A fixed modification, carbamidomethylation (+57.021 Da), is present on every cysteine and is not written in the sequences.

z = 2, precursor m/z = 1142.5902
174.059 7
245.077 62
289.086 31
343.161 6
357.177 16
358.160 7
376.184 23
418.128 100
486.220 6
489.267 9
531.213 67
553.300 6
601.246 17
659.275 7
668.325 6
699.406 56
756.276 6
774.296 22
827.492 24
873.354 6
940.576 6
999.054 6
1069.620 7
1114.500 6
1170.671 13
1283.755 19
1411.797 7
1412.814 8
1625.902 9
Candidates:
1) (+42.01)-MDELQDVQLTEIKPLLNDK	0.99
Chemical formula: C99H166N24O35S
Calculated mass: 2283.1668 Da
Mass error: -0.4 ppm
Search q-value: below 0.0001
Organism: Homo sapiens
Interpreted peaks: b1 = 174.059 | int(DE) = 245.077 | b2 = 289.086 | int(QDV) = 343.161 | int(LQD) = 357.177 | int(DEL) = 358.160 | y3 = 376.184 | b3 = 418.128 | int(DELQ) = 486.220 | y4 = 489.267 | b4 = 531.213 | int(PLLND) = 553.300 | b5 = 659.275 | y6 = 699.406 | b6-H2O = 756.276 | b6 = 774.296 | y7 = 827.492 | b7 = 873.354 | y8 = 940.576 | y9 = 1069.620 | b9 = 1114.500 | y10 = 1170.671 | y11 = 1283.755 | y12 = 1411.797 | y14 = 1625.902

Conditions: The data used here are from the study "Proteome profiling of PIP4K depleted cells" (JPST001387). The sample under study is from Homo sapiens. Sample details: strain: U2OS; material: cells. Enzyme: trypsin. The spectra were recorded on Q Exactive.